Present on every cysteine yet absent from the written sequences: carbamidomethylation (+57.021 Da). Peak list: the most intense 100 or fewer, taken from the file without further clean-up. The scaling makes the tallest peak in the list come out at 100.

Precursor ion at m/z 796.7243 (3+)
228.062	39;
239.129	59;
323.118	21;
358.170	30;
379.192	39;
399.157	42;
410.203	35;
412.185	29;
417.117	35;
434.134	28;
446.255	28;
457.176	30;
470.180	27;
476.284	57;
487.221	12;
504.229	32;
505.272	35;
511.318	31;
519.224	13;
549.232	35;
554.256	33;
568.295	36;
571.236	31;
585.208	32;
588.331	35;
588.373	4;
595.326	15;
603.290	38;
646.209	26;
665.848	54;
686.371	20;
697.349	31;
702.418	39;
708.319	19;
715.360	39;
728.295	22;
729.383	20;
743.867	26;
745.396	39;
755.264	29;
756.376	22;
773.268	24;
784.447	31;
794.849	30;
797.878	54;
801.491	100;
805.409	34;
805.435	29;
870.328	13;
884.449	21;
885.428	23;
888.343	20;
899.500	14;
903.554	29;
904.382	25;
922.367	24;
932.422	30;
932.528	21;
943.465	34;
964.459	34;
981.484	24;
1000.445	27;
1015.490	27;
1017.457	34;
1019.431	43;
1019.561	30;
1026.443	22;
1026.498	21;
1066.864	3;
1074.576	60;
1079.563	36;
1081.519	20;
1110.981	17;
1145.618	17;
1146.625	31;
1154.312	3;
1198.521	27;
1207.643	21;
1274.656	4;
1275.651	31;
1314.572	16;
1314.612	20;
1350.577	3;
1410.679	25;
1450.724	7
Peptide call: LIDTCGLEDPEAGDTVNLGALSK (fairly confident)
Modifications: only the fixed ones
Molecular formula: C100H166N26O39S
Share of listed intensity explained: 23%
Backbone bonds with an ion: 10 of 22
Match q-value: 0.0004
Order not fixed by the main ion series: D3-C5, G6-E8, G13-T15, L18-K23
Assigned peaks: [(434.13, "int. DTCG"), (571.24, "int. PEAGDT"), (588.37, "y6"), (603.29, "b5"), (686.37, "y14++"), (702.42, "y7"), (743.87, "y15++"), (784.45, "y8-NH3"), (801.49, "y8"), (884.45, "y18-H2O++"), (964.46, "y19-H2O++"), (1015.49, "y20-NH3++"), (1017.46, "b9"), (1074.58, "y11"), (1081.52, "y21++"), (1145.62, "y12"), (1274.66, "y13"), (1314.57, "b12")]

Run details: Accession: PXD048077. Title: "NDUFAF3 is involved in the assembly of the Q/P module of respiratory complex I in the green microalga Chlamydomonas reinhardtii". Source organism: Chlamydomonas reinhardtii. Sample details: material: purified mitochondria; extract: immunoprecipitation eluate. Protease for the digest: trypsin. The experiment used Q Exactive as its mass spectrometer.